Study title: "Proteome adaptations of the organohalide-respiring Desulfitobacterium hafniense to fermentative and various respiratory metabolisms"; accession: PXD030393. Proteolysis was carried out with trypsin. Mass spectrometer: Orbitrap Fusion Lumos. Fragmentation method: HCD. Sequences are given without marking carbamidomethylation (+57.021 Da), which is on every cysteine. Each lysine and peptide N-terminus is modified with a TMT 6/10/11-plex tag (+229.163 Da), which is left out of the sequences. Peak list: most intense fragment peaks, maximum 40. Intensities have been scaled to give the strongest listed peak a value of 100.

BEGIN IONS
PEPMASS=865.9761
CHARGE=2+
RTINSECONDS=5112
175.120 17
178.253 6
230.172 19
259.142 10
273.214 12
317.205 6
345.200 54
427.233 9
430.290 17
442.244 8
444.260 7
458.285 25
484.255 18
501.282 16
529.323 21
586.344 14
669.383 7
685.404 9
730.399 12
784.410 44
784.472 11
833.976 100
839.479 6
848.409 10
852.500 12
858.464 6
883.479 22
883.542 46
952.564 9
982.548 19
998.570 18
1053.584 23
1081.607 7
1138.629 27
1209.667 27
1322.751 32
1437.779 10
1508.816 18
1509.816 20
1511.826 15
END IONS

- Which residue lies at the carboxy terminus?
  Residue: arginine (R).

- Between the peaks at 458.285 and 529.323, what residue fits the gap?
  Observed difference: 71.038. Matching residue: alanine (A). Residue mass: 71.037.

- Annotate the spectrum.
  y1+ = 175.120, y4+ = 444.260, y5+ = 501.282, y7+ = 685.404, y8+ = 784.472, y9+ = 883.542, y10+ = 998.570, b1+ = 345.200, b2+ = 458.285, b3+ = 529.323, b4+ = 586.344, b6+ = 848.409, y2-NH3+ = 259.142, y4-NH3+ = 427.233, y5-NH3+ = 484.255, y11-CH4SO+ = 1081.607, y12-CH4SO+ = 1138.629, y13-CH4SO+ = 1209.667, y14-CH4SO+ = 1322.751, b5-CH4SO+ = 669.383, b6-CH4SO+ = 784.410, b7-CH4SO+ = 883.479, b8-CH4SO+ = 982.548, b9-CH4SO+ = 1053.584, b13-H2O+ = 1437.779, a1+ = 317.205, a2+ = 430.290, precursor-CH4SO++ = 833.976, tag ion = 230.172

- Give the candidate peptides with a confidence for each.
  1) DLAGM(+15.99)DVVAIGPATR (99%)